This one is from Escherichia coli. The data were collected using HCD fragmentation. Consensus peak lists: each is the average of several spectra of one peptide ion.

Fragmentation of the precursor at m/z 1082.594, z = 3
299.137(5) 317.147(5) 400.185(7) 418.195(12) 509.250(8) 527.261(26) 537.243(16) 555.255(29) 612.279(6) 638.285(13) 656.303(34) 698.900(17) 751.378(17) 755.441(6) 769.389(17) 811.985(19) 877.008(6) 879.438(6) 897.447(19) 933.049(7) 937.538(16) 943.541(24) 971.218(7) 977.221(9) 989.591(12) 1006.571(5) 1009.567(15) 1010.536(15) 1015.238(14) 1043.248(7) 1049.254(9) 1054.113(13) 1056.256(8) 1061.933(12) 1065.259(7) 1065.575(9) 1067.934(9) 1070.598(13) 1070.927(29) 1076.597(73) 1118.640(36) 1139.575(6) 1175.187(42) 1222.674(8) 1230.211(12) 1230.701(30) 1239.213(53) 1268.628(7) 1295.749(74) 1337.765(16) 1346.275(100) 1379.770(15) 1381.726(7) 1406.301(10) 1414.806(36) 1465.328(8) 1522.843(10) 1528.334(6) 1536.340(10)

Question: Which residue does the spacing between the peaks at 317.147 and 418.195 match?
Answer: Here the gap is 101.048, a match for threonine (T) with its residue mass of 101.048.

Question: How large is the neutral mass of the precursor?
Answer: 3244.760 Da, obtained as 3 × (m/z − 1.00728).

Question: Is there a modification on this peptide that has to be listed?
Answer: None.

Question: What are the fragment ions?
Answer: y8 at 1006.57; y11^2 at 698.90; y12^2 at 755.44; y13^2 at 811.99; y15^2 at 933.05; y16^2 at 989.59; y17^2 at 1054.11; y18^2 at 1118.64; y19^2 at 1175.19; y20^2 at 1239.21; y21^2 at 1295.75; y22^2 at 1346.28; y23^2 at 1414.81; y24^2 at 1465.33; y24^3 at 977.22; y25^3 at 1015.24; b3 at 317.15; b4 at 418.20; b5 at 555.26; b6 at 656.30; b7 at 769.39; b8 at 897.45; b9 at 1010.54; b10 at 1139.58; b11 at 1268.63; b26^2 at 1536.34; y11-NH3 at 1379.77; y20-H2O^2 at 1230.21; y20-NH3^2 at 1230.70; y22-NH3^2 at 1337.77; y23-NH3^2 at 1406.30; b3-H2O at 299.14; b4-H2O at 400.19; b5-H2O at 537.24; b7-H2O at 751.38; b8-H2O at 879.44; a5 at 527.26; parent-H2O^3 at 1076.60

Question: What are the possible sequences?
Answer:
* TTNTHTLQIEEILELLPHRFPFLLVDR	0.99